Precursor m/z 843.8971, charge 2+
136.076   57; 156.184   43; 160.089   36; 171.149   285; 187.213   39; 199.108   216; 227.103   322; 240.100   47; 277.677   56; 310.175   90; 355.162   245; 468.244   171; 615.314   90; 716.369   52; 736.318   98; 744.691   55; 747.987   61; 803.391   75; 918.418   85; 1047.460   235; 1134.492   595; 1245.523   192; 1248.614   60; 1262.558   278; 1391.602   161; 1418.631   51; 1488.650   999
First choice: VVPEQSEDSTFGTYK
How sure: 0.99
PTMs: none
Molecular formula: C74H111N17O28
Calculated mass: 1685.7784 Da
Mass error: +0.7 ppm
Matched intensity: 89%
Bonds covered: 10 of 14
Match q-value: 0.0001
Measured neutral mass: 1685.780 Da
Order not fixed by the main ion series: S9-T10, G12-T13, Y14-K15
Fragment assignments:
| m/z | ion |
|---|---|
| 310.18 | y2+ |
| 468.24 | y4+ |
| 615.31 | y5+ |
| 803.39 | y7+ |
| 918.42 | y8+ |
| 1047.46 | y9+ |
| 1134.49 | y10+ |
| 1262.56 | y11+ |
| 1391.60 | y12+ |
| 1488.65 | y13+ |
| 1245.52 | y11-NH3+ |
| 736.32 | y13-NH3++ |
| 171.15 | a2+ |
| 199.11 | int(PE-CO) |
| 227.10 | int(PE) |
| 355.16 | int(PEQ) |
| 136.08 | imm. Y |

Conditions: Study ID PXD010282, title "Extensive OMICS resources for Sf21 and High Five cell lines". The study covers Spodoptera frugiperda and Trichoplusia ni. Sample details: strain: High Five; material: cells; extract: tryptic peptides, high pH reversed-phase prefractionated; method: MaxQuant Andromeda peak list, HCD FTMS. Enzyme used for proteolysis: trypsin. The software merged each recognised isotope cluster into one peak at charge 1.